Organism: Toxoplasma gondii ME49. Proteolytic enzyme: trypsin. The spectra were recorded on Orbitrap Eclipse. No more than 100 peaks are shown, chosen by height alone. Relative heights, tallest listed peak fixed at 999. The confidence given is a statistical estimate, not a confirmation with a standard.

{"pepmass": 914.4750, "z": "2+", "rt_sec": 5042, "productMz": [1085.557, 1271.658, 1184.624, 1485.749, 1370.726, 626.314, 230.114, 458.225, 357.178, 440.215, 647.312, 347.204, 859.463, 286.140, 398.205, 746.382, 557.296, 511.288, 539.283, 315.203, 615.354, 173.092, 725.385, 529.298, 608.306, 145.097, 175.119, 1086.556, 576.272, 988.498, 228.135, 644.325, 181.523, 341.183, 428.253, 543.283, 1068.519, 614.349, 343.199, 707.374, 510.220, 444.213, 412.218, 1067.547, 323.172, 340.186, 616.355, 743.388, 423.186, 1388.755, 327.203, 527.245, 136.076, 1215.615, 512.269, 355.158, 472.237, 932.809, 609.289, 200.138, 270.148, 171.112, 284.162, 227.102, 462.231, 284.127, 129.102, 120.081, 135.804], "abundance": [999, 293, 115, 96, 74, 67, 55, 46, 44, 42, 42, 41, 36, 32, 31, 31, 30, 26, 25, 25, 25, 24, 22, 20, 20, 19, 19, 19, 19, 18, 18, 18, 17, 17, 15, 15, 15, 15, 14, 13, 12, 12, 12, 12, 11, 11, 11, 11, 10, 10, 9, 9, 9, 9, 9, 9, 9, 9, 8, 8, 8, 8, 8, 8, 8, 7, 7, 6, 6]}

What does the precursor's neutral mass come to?
M = (m/z − 1.00728) × 2 = 1826.935 Da.

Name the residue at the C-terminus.
Arginine (R).

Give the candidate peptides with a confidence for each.
TAGLDVSVPELVANDTAR, 99%

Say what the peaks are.
a2 at 145.097, internal GL at 171.112, b2 at 173.092, y1 at 175.119, internal PE at 227.102, b3 at 230.114, internal SVP at 284.162, internal GLD at 286.140, a4 at 315.203, internal PEL at 340.186, b4 at 343.199, y3 at 347.204, internal AGLD at 357.178, b5-H2O at 440.215, b5 at 458.225, y4 at 462.231, a6 at 529.298, b6-H2O at 539.283, y10²⁺ at 543.283, b6 at 557.296, y5 at 576.272, b7-H2O at 626.314, b7 at 644.325, y6 at 647.312, b8-H2O at 725.385, b8 at 743.388, y7 at 746.382, y8 at 859.463, y9 at 988.498, y10-H2O at 1067.547, y10 at 1085.557, y10 isotope at 1086.556, y11 at 1184.624, y12 at 1271.658, y13 at 1370.726, y14 at 1485.749

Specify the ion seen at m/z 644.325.
m/z 644.325 represents b7, namely the first 7 residues (TAGLDVS), charge 1+.

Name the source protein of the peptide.
SCP family extracellular subfamily protein (TGME49_239890, A0A125YJB6), residues 74 to 91.

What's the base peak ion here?
The ion y10 gives the peak at m/z 1085.557; it corresponds to the last 10 residues (PELVANDTAR), charge 1+.

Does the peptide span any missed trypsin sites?
The peptide contains none.